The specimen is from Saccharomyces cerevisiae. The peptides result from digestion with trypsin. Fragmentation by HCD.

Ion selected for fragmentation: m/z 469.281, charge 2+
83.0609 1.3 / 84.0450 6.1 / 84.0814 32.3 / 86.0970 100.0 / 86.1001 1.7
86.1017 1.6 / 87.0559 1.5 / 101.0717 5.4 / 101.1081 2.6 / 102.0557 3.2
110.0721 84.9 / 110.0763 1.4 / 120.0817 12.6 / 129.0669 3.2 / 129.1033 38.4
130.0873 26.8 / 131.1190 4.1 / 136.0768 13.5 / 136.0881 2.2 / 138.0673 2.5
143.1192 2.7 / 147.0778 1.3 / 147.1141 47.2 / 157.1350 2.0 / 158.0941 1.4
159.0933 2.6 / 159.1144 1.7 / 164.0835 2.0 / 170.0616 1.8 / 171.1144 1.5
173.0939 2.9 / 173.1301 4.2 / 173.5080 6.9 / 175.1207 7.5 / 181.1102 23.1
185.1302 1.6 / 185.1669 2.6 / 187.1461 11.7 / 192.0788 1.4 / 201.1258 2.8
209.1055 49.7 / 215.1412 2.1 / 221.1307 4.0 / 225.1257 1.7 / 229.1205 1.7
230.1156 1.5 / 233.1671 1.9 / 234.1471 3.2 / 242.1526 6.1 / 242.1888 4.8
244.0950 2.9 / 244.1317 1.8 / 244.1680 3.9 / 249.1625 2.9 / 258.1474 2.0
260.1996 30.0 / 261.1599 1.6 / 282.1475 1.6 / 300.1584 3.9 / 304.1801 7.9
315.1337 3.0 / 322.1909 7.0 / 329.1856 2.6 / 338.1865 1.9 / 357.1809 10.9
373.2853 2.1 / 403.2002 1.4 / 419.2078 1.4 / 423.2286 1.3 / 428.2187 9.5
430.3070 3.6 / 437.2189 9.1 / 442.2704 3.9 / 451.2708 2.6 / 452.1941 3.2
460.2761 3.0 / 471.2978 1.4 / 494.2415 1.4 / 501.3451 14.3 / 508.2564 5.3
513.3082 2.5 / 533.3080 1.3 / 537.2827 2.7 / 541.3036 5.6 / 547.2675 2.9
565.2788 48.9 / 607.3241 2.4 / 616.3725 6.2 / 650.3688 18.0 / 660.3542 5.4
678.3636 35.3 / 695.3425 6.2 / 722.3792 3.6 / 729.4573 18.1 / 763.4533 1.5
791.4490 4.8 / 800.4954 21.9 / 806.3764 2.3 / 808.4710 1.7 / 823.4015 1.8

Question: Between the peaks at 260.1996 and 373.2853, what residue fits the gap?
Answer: Spacing 113.0857 -> leucine or isoleucine (L/I), residue mass 113.0841.

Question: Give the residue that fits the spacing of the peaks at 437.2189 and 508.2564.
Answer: Observed difference: 71.0375. Matching residue: alanine (A). Residue mass: 71.0371.

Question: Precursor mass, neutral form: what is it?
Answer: 936.547 Da; that is (m/z − 1.00728) times 2.

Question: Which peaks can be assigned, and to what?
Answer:
m/z 147.11: y1
m/z 260.20: y2
m/z 373.29: y3
m/z 430.31: y4
m/z 501.35: y5
m/z 616.37: y6
m/z 729.46: y7
m/z 800.50: y8
m/z 209.11: b2
m/z 322.19: b3
m/z 437.22: b4
m/z 508.26: b5
m/z 565.28: b6
m/z 678.36: b7
m/z 791.45: b8
m/z 129.10: y1-H2O
m/z 130.09: y1-NH3
m/z 242.19: y2-H2O
m/z 304.18: b3-H2O
m/z 419.21: b4-H2O
m/z 547.27: b6-H2O
m/z 660.35: b7-H2O
m/z 181.11: a2
m/z 537.28: a6
m/z 650.37: a7
m/z 763.45: a8
m/z 460.28: precursor-H2O²⁺
m/z 101.07: internal AG-CO
m/z 129.07: internal AG
m/z 143.12: internal GI-CO
m/z 157.14: internal AI-CO
m/z 171.11: internal GI
m/z 185.13: internal AI
m/z 201.13: internal ID-CO
m/z 229.12: internal ID
m/z 242.15: internal AGI
m/z 244.10: internal DAG
m/z 300.16: internal AID
m/z 357.18: internal IDAG
m/z 84.08: imm(K-NH3)
m/z 86.10: imm(L/I)
m/z 101.11: imm(K)
m/z 110.07: imm(H)

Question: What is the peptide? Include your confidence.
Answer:
#1 HAIDAGILK (very strong)

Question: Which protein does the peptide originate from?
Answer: Glutamate synthase [NADH] (GLT1, Q12680), residues 774 to 782.

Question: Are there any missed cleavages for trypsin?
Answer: Missed sites: 0.

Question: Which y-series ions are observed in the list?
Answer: y1, y2, y3, y4, y5, y6, y7 and y8.